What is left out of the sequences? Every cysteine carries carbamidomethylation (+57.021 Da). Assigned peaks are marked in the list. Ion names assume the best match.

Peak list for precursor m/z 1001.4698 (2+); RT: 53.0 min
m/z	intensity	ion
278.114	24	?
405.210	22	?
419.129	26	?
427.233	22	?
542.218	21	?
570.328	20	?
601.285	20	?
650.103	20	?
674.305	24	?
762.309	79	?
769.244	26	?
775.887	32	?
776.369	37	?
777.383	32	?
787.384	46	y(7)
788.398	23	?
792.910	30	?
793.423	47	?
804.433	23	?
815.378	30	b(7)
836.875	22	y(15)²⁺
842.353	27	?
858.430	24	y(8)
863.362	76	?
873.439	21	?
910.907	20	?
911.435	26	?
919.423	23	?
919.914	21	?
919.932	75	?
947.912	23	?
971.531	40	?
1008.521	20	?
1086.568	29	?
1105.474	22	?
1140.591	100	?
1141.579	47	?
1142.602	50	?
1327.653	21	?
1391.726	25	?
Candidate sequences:
* ESIQEDLAEEAPCLQGGR (confidence 60%)

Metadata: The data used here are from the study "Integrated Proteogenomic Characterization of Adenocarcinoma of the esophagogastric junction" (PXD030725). Species: Homo sapiens. Experimental condition: material: esophagogastric junction tissue. Digestion: trypsin. MS used: autoflex.